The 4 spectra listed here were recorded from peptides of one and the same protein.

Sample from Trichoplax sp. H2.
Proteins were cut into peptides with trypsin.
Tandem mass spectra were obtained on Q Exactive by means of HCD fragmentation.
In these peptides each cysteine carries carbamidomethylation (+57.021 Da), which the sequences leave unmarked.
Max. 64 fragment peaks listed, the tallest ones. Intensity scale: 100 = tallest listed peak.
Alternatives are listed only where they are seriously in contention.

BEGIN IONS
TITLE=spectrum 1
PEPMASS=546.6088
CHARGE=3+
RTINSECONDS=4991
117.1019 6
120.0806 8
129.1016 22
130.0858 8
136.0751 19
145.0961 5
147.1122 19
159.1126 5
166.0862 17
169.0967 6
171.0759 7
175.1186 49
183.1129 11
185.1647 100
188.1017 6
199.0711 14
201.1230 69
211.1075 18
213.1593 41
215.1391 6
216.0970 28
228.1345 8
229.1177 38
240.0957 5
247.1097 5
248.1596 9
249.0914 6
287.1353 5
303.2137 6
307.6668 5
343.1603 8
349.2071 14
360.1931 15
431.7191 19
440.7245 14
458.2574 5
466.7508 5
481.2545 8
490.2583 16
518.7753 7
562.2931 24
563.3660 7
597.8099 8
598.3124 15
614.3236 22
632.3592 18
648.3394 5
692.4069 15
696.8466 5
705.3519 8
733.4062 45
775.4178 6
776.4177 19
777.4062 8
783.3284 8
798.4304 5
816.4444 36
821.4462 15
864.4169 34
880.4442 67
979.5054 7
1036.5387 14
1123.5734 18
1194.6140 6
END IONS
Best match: VENTASSQEEFLKR - 99%
Annotation:
F immonium	120.0806
y1	175.1186
a2	201.1230
b2-H2O	211.1075
b2	229.1177
NTA internal	287.1353
y2	303.2137
b3	343.1603
y7-NH3^2+	466.7508
y8^2+	518.7753
y9^2+	562.2931
y4	563.3660
y10^2+	597.8099
y11^2+	648.3394
y5	692.4069
y12-NH3^2+	696.8466
y12^2+	705.3519
y6	821.4462
y8	1036.5387
y9	1123.5734
y10	1194.6140

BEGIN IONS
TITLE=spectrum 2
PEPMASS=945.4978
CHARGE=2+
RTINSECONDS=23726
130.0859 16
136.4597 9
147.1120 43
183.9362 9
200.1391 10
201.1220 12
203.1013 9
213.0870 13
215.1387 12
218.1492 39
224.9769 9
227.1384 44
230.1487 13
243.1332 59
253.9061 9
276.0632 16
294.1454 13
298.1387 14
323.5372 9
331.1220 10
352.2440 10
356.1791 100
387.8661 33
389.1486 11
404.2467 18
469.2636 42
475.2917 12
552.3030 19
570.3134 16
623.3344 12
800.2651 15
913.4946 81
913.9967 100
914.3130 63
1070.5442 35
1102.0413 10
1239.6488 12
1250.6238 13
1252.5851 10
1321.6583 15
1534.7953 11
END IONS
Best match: (ac)-ALELTAEM(ox)KQELASVAK - 99%
Annotation:
y1-NH3	130.0859
y1	147.1120
y2-H2O	200.1391
y2-NH3	201.1220
y2	218.1492
b2	227.1384
b3	356.1791
y4	404.2467
b4	469.2636
y5	475.2917
b5-H2O	552.3030
b5	570.3134
b6-H2O	623.3344
precursor-CH4SO^2+	913.4946
precursor-CH4SO^2+ iso1	913.9967
y14	1534.7953

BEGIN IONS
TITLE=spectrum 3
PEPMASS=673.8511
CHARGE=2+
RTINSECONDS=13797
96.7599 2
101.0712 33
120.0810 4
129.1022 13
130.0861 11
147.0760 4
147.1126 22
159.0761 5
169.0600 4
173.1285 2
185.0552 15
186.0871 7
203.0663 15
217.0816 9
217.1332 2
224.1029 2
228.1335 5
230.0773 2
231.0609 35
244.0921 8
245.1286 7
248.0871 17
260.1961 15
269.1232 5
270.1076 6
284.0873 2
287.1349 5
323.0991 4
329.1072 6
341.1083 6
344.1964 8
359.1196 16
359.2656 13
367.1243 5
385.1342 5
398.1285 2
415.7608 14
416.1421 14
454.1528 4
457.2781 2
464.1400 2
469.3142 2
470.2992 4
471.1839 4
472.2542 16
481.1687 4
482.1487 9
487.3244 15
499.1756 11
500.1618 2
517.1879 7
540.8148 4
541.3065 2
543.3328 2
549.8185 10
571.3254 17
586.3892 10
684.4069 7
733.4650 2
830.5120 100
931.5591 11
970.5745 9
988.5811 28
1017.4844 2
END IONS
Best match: DDQGTPFVQVLK - 99%
Annotation:
Q immonium	101.0712
F immonium	120.0810
y1-H2O	129.1022
y1-NH3	130.0861
y1	147.1126
GT internal	159.0761
QG internal	186.0871
a2	203.0663
PF-CO internal	217.1332
VQ internal	228.1335
b2	231.0609
DQ internal	244.0921
PF internal	245.1286
y2	260.1961
QGT-H2O internal	269.1232
QGT internal	287.1349
b3-H2O	341.1083
PFV internal	344.1964
b3	359.1196
y3	359.2656
b4-H2O	398.1285
y7^2+	415.7608
b4	416.1421
y8-H2O^2+	457.2781
y4-H2O	469.3142
y4-NH3	470.2992
PFVQ internal	472.2542
y4	487.3244
b5-H2O	499.1756
b5-NH3	500.1618
b5	517.1879
y10-H2O^2+	549.8185
PFVQV internal	571.3254
y5	586.3892
PFVQVL internal	684.4069
y6	733.4650
y7	830.5120
y8	931.5591
y9-H2O	970.5745
y9	988.5811

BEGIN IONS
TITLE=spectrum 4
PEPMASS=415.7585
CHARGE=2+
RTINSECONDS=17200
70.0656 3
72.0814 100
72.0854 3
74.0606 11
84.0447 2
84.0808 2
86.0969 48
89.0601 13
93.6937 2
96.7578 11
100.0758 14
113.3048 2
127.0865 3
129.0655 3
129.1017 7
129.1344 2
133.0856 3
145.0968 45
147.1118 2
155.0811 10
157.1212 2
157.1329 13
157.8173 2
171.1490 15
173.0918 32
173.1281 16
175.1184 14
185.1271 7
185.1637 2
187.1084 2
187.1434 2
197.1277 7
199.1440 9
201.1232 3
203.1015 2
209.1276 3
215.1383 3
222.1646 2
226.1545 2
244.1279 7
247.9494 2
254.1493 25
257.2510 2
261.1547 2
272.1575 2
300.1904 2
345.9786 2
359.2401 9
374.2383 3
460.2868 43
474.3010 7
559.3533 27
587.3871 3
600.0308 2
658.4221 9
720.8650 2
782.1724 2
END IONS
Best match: ATVVTLAR - 99%
Annotation:
V immonium	72.0814
T immonium	74.0606
L/I immonium	86.0969
a2	145.0968
b2-H2O	155.0811
LA-CO internal	157.1329
VV-CO internal	171.1490
b2	173.0918
TV-CO internal	173.1281
y1	175.1184
LA internal	185.1271
TL-CO internal	187.1434
TL-H2O internal	197.1277
VV internal	199.1440
TV internal	201.1232
TL internal	215.1383
b3-H2O	254.1493
b3	272.1575
TVV internal	300.1904
y3	359.2401
y4	460.2868
y5	559.3533
y6	658.4221

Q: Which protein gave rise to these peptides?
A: Fructose-bisphosphate aldolase (TRIADDRAFT_38271, B3S803, Trichoplax adhaerens).

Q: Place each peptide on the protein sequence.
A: ALELTAEMKQELASVAK (2-18), DDQGTPFVQVLK (85-96), ATVVTLAR (249-256), VENTASSQEEFLKR (315-328).

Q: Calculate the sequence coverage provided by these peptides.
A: Sequence coverage: 51/361 residues, 14%.